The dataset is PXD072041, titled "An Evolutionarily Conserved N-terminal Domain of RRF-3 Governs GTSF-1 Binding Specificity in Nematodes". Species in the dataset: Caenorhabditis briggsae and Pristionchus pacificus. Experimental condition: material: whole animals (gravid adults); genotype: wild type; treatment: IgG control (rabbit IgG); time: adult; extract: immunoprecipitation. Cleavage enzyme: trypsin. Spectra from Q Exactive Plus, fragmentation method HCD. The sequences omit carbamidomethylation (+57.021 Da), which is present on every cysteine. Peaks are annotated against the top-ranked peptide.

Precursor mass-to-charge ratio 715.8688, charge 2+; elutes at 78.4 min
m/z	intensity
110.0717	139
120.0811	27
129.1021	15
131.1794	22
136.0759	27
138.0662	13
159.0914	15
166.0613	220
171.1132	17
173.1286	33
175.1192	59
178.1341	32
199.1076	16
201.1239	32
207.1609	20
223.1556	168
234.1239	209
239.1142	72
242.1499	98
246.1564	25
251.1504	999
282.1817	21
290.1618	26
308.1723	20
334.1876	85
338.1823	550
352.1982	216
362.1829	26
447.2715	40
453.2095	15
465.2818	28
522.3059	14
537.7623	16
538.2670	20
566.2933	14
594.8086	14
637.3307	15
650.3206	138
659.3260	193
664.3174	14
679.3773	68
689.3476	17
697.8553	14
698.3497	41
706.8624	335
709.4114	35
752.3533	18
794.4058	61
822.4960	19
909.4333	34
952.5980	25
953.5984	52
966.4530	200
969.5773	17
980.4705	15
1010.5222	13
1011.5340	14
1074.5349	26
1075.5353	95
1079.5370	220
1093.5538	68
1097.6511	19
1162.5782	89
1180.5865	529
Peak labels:
175.1192 → y1 +R
338.1823 → y2 +Y
453.2095 → y3 +D
566.2933 → y4 +L
679.3773 → y5 +L
794.4058 → y6 +D
909.4333 → y7 +D
966.4530 → y8 +G
1079.5370 → y9 +L
1180.5865 → y10 +T
659.3260 → y11^2+ +H
251.1504 → b2 +LH
352.1982 → b3 +T
465.2818 → b4 +L
522.3059 → b5 +G
637.3307 → b6 +D
752.3533 → b7 +D
1093.5538 → b10 +LLD
1162.5782 → y10-H2O
650.3206 → y11-H2O^2+
334.1876 → b3-H2O
447.2715 → b4-H2O
1075.5353 → b10-H2O
223.1556 → a2
706.8624 → parent-H2O^2+
171.1132 → int(LG)
239.1142 → int(HT)
110.0717 → imm H
136.0759 → imm Y
Suggested sequence: LHTLGDDLLDYR
ID confidence: very high
PTMs: none | Molecular formula: C63H99N17O21 | Error: +2.0 ppm | Matched intensity: 78% | Observed mass: 1429.723 Da